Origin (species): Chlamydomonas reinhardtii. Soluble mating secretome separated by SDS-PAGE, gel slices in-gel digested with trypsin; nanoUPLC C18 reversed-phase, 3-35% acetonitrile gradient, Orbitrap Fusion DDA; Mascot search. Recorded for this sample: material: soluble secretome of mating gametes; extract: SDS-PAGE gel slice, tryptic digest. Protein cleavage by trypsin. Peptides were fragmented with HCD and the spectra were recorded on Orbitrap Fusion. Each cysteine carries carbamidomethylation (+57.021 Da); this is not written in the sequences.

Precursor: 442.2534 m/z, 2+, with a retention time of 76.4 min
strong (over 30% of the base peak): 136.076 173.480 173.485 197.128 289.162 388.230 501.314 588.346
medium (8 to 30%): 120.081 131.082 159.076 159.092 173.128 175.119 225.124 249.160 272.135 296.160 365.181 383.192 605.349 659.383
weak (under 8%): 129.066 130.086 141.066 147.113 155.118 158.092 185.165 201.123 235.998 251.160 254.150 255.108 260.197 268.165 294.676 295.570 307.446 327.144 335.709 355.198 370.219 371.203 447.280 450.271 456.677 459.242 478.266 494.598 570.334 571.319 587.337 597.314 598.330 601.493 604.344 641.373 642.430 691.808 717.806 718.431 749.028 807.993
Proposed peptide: (pyro)-QIASLVNR (confidence 99%)
Modified residues: cyclisation to pyroglutamate on the N-terminus | Chemical formula: C38H66N12O12 | Error: -0.1 ppm | Share of listed intensity explained: 66% | Bond coverage: 6 of 7 | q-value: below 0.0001 | Source protein: fructose-bisphosphatase (CHLRE_12g510650v5, A8IKQ0) | Location: 111-118 | Organism: Chlamydomonas reinhardtii | Measured neutral mass: 882.492 Da | Order not shown by the fragments: Q1-I2
Peak assignments: 131.08 (AS-CO internal), 141.07 (AS-H2O internal), 158.09 (y(1)-NH3), 159.08 (AS internal), 173.13 (SL-CO internal), 175.12 (y(1)), 197.13 (a(2)), 201.12 (SL internal), 225.12 (b(2)), 251.16 (y(4)^2), 268.17 (a(3)), 272.14 (y(2)-NH3), 289.16 (y(2)), 294.68 (y(5)^2), 296.16 (b(3)), 355.20 (a(4)), 365.18 (b(4)-H2O), 370.22 (y(3)-H2O), 371.20 (y(3)-NH3), 383.19 (b(4)), 388.23 (y(3)), 478.27 (b(5)-H2O), 501.31 (y(4)), 570.33 (y(5)-H2O), 571.32 (y(5)-NH3), 588.35 (y(5)), 641.37 (y(6)-H2O), 659.38 (y(6))